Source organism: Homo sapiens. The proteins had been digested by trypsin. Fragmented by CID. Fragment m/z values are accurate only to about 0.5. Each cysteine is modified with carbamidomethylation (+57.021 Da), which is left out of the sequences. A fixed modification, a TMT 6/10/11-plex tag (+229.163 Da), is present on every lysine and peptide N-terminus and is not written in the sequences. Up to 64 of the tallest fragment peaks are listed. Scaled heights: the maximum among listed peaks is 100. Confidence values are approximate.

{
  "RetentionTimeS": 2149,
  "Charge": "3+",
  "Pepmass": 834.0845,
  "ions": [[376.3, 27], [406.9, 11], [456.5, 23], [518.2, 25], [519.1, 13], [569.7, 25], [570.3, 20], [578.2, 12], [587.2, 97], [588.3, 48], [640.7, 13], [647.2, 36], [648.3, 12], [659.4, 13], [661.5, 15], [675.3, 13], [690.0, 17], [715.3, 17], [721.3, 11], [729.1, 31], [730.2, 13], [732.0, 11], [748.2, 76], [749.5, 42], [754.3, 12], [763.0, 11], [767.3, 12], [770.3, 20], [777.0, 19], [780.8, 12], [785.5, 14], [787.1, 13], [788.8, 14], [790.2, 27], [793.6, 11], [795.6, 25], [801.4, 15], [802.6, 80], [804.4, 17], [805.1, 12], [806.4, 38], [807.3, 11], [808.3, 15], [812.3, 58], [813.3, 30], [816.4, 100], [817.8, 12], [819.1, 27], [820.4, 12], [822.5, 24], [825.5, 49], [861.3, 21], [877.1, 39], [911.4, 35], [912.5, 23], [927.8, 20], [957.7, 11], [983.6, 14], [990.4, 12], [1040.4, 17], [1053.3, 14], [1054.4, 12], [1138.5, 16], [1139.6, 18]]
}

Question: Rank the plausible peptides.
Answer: QTQPQVQVQDEEITEDDLR [0.99]

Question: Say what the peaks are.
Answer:
518.2,y4
587.2,b3
588.3,b3 iso1
647.2,y5
648.3,y5 iso1
748.2,y6
795.6,y13(2+)
812.3,b5
813.3,b5 iso1
820.4,b12(2+)
861.3,y7
877.1,b13(2+)
911.4,b6
912.5,b6 iso1
927.8,b14(2+)
990.4,y8
1040.4,b16-H2O(2+)
1138.5,b8